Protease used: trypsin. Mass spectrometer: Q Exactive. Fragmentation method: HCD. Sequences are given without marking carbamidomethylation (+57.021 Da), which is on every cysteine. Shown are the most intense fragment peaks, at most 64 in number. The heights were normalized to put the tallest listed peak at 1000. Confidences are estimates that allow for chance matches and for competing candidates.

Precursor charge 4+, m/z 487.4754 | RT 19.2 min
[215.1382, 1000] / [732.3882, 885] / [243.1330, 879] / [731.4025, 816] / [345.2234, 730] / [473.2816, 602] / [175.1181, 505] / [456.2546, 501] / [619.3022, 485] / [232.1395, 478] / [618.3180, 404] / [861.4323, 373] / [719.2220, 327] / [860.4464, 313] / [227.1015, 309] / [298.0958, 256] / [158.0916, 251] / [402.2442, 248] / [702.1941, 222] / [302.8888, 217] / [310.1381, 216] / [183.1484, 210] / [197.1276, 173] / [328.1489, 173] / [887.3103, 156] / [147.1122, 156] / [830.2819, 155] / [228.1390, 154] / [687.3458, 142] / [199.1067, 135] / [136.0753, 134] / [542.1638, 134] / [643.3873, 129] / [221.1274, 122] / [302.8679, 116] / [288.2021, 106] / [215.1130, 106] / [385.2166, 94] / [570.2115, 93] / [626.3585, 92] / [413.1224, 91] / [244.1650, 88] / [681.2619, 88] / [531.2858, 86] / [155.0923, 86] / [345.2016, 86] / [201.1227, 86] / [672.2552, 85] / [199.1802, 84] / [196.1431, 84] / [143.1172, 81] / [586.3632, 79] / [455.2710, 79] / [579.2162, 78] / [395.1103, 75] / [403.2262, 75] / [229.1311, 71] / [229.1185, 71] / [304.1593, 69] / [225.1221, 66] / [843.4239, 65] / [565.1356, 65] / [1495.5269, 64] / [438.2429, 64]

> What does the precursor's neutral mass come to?
The calculation (m/z − 1.00728) × 4 returns 1945.872 Da.

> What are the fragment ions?
mz,ion
175.1181,y1
232.1395,y2
345.2234,y3
473.2816,y4
586.3632,y5
643.3873,y6
298.0958,b2
413.1224,b3
542.1638,b4
702.1941,b5
830.2819,b6
579.2162,b9++
681.2619,b11++
158.0916,y1-NH3
215.1130,y2-NH3
455.2710,y4-H2O
456.2546,y4-NH3
626.3585,y6-NH3
395.1103,b3-H2O
570.2115,b9-H2O++
672.2552,b11-H2O++
310.1381,int(PET-H2O)
328.1489,int(PET)
565.1356,int(CDEC)

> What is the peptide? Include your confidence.
HCDECKPETFGLQLGR, 0.99

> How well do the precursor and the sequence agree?
The computed m/z is 487.4766; the error is therefore -2.6 ppm.

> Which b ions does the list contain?
b2, b3, b4, b5, b6, b9 and b11.

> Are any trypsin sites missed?
None were missed.